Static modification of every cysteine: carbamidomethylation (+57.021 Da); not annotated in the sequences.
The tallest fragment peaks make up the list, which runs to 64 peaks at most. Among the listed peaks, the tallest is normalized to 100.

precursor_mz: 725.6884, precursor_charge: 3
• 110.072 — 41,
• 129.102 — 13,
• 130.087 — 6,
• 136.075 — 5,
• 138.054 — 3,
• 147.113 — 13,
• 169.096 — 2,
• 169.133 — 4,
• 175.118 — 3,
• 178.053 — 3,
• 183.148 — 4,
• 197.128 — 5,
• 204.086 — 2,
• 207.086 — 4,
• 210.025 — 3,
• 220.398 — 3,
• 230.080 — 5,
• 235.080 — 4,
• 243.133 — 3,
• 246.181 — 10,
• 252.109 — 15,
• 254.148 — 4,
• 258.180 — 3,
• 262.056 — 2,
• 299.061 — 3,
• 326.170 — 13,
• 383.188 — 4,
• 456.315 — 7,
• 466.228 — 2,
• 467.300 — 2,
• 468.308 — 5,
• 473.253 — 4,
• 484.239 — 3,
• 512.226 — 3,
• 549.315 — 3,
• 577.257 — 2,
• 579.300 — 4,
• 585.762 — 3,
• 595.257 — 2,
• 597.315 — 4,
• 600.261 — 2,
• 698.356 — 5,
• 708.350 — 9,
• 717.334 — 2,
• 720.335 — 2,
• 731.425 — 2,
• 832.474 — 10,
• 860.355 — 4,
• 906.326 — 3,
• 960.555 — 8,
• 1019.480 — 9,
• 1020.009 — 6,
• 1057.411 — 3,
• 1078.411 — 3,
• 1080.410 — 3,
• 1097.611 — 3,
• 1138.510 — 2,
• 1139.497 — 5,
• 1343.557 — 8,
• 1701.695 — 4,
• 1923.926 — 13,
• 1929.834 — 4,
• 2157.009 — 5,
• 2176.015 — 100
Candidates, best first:
- HNSYTCE[+14.0157]ATHKTSTSPIVK: 85%
- something unlisted: 15%
Elemental formula: C92H147N27O32S | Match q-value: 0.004
Labelled peaks: Imm-H = 110.072, y(1)-H2O = 129.102, y(1)-NH3 = 130.087, Imm-Y = 136.075, y(1) = 147.113, b(2)-NH3 = 235.080, y(2) = 246.181, b(2) = 252.109, y(4) = 456.315, y(10)²⁺ = 549.315, y(7) = 731.425, y(8) = 832.474, b(15)²⁺ = 860.355, b(7) = 906.326, y(9) = 960.555, y(18)²⁺ = 1019.480, b(9) = 1078.411, y(10) = 1097.611, b(11) = 1343.557, b(15)-H2O = 1701.695, y(17) = 1923.926, b(17) = 1929.834

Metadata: The specimen is from Mus musculus. The protease used was trypsin. Charge deconvolution was applied to those fragments whose charge was readable.